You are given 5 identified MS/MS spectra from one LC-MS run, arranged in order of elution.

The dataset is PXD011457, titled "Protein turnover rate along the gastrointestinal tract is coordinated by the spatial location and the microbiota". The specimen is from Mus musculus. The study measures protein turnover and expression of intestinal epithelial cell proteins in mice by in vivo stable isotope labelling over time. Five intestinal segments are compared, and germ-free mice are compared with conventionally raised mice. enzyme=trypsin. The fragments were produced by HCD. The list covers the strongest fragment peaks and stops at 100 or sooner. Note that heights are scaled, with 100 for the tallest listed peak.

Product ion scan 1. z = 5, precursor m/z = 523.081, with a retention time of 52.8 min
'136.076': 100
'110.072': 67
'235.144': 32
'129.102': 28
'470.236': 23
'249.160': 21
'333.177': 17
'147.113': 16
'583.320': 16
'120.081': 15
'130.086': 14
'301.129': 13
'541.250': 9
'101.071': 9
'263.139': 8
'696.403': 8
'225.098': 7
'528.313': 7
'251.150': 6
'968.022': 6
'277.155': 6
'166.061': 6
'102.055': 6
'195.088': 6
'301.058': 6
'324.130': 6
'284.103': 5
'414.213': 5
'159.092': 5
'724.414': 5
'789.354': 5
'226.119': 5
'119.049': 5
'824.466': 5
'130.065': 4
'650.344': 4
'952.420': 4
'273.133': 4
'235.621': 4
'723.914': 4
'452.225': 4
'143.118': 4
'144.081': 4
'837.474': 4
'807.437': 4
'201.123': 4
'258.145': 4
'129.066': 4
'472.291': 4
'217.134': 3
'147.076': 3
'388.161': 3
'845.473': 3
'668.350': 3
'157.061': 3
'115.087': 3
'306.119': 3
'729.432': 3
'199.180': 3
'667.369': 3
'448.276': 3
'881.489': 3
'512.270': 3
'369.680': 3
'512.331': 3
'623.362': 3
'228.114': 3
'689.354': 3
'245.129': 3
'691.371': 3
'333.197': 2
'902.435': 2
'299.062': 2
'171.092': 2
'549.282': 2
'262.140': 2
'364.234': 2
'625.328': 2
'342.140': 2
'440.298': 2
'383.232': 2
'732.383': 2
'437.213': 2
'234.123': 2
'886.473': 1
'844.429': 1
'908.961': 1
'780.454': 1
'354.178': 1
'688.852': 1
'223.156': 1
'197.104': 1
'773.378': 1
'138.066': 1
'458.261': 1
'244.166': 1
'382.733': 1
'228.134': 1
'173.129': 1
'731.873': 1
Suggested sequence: VYIYHSSSGGLLRQPQQIIHGEK isolated at M+1
Confidence in the match: 99%
Intensity explained: 73%; Bonds covered: 13 of 22
Fragment annotation:
| m/z | ion |
|---|---|
| 101.071 | Imm-Q |
| 102.055 | Imm-E |
| 110.072 | Imm-H |
| 129.102 | y1-H2O |
| 130.086 | y1-NH3 |
| 136.076 | Imm-Y |
| 147.113 | y1 |
| 195.088 | int. HG |
| 197.104 | int. HS-CO |
| 223.156 | int. IH-CO |
| 225.098 | int. HS |
| 226.119 | int. QP |
| 228.134 | int. GGL |
| 235.144 | a2 |
| 235.621 | y4²⁺ |
| 245.129 | b2-H2O |
| 249.160 | int. YI-CO |
| 251.150 | int. IH |
| 258.145 | y2-H2O |
| 263.139 | b2 |
| 273.133 | int. YH-CO |
| 277.155 | int. YI |
| 301.129 | int. YH |
| 306.119 | int. HGE-H2O |
| 324.130 | int. HGE |
| 333.177 | y3 |
| 354.178 | int. QPQ |
| 364.234 | int. IIH |
| 388.161 | int. YHS |
| 414.213 | int. IYH |
| 437.213 | int. IHGE |
| 440.298 | int. GLLR |
| 452.225 | y4-H2O |
| 470.236 | y4 |
| 583.320 | y5 |
| 667.369 | y11²⁺ |
| 691.371 | y19³⁺ |
| 696.403 | y6 |
| 723.914 | y12²⁺ |
| 724.414 | y12²⁺+i |
| 780.454 | y13²⁺ |
| 807.437 | y7-NH3 |
| 824.466 | y7 |
| 837.474 | y15²⁺ |
| 968.022 | y18²⁺ |

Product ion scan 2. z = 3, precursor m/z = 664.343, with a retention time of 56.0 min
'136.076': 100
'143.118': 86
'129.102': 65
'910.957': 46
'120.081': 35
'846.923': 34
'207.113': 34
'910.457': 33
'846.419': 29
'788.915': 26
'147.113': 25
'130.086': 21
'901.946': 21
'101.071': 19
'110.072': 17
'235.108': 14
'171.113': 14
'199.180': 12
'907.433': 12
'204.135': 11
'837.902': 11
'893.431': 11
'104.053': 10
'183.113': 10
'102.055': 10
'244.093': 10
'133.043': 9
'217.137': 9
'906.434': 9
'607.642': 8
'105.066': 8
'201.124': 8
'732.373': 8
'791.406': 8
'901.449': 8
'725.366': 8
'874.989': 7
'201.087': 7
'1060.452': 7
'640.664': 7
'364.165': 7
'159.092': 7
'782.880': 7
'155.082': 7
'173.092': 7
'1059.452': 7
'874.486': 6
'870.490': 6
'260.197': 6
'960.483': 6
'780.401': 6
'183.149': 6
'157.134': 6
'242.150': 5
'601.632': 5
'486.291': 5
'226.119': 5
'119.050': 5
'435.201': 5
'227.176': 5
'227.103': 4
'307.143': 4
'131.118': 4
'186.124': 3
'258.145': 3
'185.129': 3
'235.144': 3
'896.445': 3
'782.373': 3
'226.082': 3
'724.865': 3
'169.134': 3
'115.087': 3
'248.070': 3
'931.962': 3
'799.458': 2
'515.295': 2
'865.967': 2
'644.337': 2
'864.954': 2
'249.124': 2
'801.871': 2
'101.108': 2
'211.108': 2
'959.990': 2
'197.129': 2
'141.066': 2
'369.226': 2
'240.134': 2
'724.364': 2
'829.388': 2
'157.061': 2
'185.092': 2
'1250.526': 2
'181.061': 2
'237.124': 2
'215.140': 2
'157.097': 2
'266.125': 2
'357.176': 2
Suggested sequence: AVQDLC(+57.02)GWRIRSLAC(+57.02)GK isolated at M+1
Confidence in the match: 99%
Intensity explained: 41%; Bonds covered: 8 of 16
Fragment annotation:
| m/z | ion |
|---|---|
| 101.071 | Imm-Q |
| 101.108 | Imm-K |
| 129.102 | y1-H2O |
| 130.086 | y1-NH3 |
| 133.043 | Imm-C(cam) |
| 143.118 | a2 |
| 147.113 | y1 |
| 159.092 | Imm-W |
| 171.113 | b2 |
| 186.124 | y2-H2O |
| 204.135 | y2 |
| 357.176 | int. QDL |
| 364.165 | y3 |
| 435.201 | y4 |
| 732.373 | y12²⁺ |
| 780.401 | y13-NH3²⁺ |
| 788.915 | y13²⁺ |
| 901.449 | y15-H2O²⁺ |
| 901.946 | y15-NH3²⁺ |
| 910.457 | y15²⁺ |
| 910.957 | y15²⁺+i |
| 959.990 | y16²⁺ |
| 960.483 | y16²⁺+i |

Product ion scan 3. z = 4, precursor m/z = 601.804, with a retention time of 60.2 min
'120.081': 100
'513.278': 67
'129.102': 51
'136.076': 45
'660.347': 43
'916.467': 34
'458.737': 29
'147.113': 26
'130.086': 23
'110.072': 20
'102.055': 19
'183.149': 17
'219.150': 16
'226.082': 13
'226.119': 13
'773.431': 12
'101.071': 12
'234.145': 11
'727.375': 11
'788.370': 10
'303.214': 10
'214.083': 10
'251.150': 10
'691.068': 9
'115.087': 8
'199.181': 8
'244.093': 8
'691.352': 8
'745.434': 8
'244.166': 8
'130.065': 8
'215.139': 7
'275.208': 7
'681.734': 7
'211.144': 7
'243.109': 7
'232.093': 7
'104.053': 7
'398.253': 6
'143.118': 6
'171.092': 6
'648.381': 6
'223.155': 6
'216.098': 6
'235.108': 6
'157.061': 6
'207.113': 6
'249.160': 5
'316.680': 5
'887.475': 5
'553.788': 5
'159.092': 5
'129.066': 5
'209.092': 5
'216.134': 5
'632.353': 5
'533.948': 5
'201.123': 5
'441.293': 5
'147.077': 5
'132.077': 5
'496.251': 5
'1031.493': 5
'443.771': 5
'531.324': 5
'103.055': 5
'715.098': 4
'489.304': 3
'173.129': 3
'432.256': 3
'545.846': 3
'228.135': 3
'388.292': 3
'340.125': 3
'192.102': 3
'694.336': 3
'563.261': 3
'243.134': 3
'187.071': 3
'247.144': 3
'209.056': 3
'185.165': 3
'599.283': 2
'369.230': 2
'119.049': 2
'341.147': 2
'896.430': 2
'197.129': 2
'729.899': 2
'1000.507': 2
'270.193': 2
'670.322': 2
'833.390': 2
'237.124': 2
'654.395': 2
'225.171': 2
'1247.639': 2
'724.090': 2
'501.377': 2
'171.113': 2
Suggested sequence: RIQDFLNQNELDPQC(+57.02)VERK isolated at M+2
Confidence in the match: 99%
Intensity explained: 56%; Bonds covered: 14 of 18
Fragment annotation:
| m/z | ion |
|---|---|
| 101.071 | Imm-Q |
| 102.055 | Imm-E |
| 120.081 | Imm-F |
| 129.102 | y1-H2O |
| 130.086 | y1-NH3 |
| 147.113 | y1 |
| 215.139 | int. EL-CO |
| 216.098 | int. QD-CO |
| 226.119 | int. PQ |
| 228.135 | int. LN |
| 243.109 | int. NQ |
| 243.134 | int. EL |
| 244.093 | int. QD |
| 270.193 | b2 |
| 303.214 | y2 |
| 341.147 | int. DPQ |
| 398.253 | b3 |
| 432.256 | y3 |
| 458.737 | y7²⁺ |
| 496.251 | b4-NH3 |
| 513.278 | b4 |
| 531.324 | y4 |
| 632.353 | a5 |
| 660.347 | b5 |
| 691.352 | y5 |
| 694.336 | y11²⁺ |
| 745.434 | a6 |
| 773.431 | b6 |
| 887.475 | b7 |
| 916.467 | y7 |
| 1031.493 | y8 |

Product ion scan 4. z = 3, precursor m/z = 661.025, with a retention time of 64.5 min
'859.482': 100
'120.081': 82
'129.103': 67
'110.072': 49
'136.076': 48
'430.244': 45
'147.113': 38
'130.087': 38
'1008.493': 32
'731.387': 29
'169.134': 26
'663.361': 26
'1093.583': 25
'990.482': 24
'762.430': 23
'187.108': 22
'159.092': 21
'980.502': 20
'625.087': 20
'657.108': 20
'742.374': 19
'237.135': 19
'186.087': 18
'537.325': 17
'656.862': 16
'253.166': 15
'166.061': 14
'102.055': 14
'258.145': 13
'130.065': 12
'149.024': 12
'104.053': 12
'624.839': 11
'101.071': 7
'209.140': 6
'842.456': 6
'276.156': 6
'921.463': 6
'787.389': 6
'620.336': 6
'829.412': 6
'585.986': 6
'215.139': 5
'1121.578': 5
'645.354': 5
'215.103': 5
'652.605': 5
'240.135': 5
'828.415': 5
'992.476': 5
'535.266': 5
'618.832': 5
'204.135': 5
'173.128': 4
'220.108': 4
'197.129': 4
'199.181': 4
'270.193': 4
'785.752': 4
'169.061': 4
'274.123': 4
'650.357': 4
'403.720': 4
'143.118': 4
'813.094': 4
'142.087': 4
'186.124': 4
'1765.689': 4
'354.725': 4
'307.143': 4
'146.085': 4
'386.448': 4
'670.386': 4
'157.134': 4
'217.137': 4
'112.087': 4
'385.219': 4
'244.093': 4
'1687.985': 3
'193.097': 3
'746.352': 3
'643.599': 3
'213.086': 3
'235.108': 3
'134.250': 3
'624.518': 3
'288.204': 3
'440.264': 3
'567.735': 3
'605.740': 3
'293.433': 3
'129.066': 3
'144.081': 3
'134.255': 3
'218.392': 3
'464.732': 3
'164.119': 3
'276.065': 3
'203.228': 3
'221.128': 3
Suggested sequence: ANMLRTFSSIPVSRIC(+57.02)K isolated at M+1
Confidence in the match: 99%
Intensity explained: 48%; Bonds covered: 8 of 16
Fragment annotation:
| m/z | ion |
|---|---|
| 104.053 | Imm-M |
| 112.087 | Imm-R-NH3 |
| 120.081 | Imm-F |
| 129.103 | y1-H2O |
| 130.087 | y1-NH3 |
| 147.113 | y1 |
| 169.061 | b2-NH3 |
| 186.087 | b2 |
| 307.143 | y2 |
| 430.244 | y7²⁺ |
| 440.264 | int. PVSR |
| 645.354 | y5-H2O |
| 663.361 | y5 |
| 762.430 | y6 |
| 842.456 | y7-NH3 |
| 859.482 | y7 |
| 921.463 | b8 |
| 980.502 | a9 |
| 990.482 | b9-H2O |
| 1008.493 | b9 |
| 1093.583 | a10 |
| 1121.578 | b10 |

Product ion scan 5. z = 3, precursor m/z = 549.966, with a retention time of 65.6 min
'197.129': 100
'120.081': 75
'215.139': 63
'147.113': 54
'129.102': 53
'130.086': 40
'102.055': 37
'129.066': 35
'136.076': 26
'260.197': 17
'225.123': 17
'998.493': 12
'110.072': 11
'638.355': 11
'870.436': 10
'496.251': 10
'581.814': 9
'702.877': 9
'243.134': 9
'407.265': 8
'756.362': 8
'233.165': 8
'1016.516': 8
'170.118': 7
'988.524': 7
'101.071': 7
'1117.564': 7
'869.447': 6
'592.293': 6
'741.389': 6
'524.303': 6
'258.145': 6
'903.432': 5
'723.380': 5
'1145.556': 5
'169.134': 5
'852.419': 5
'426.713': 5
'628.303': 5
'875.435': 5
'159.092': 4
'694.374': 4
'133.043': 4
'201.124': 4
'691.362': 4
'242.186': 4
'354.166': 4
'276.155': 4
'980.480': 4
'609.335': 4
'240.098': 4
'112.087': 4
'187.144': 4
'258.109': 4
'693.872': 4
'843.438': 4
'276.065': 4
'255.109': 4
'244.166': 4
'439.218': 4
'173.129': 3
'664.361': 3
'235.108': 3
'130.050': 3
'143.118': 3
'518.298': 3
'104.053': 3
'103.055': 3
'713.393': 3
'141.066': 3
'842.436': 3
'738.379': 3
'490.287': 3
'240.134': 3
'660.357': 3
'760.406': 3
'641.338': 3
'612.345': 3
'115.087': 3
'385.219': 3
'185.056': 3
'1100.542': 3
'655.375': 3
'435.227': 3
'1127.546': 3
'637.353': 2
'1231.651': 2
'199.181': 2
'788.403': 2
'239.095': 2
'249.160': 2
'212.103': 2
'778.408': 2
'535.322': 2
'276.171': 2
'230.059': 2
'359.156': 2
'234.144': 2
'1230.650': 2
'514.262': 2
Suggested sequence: EIEIDRLNEQFIK isolated at M+1
Confidence in the match: 99%
Intensity explained: 51%; Bonds covered: 10 of 12
Fragment annotation:
| m/z | ion |
|---|---|
| 101.071 | Imm-Q |
| 102.055 | a1 |
| 112.087 | Imm-R-NH3 |
| 120.081 | Imm-F |
| 129.102 | y1-H2O |
| 130.086 | y1-NH3 |
| 147.113 | y1 |
| 215.139 | a2 |
| 225.123 | b2-H2O |
| 240.098 | int. EQ-H2O |
| 242.186 | y2-H2O |
| 243.134 | b2 |
| 258.109 | int. EQ |
| 260.197 | y2 |
| 354.166 | b3-H2O |
| 385.219 | int. IDR |
| 407.265 | y3 |
| 514.262 | int. EIDR |
| 518.298 | y4-NH3 |
| 524.303 | y8²⁺ |
| 535.322 | y4 |
| 581.814 | y9²⁺ |
| 638.355 | y10²⁺ |
| 664.361 | y5 |
| 693.872 | y11-H2O²⁺ |
| 694.374 | y11-H2O²⁺+i |
| 702.877 | y11²⁺ |
| 738.379 | b6-H2O |
| 760.406 | y6-H2O |
| 778.408 | y6 |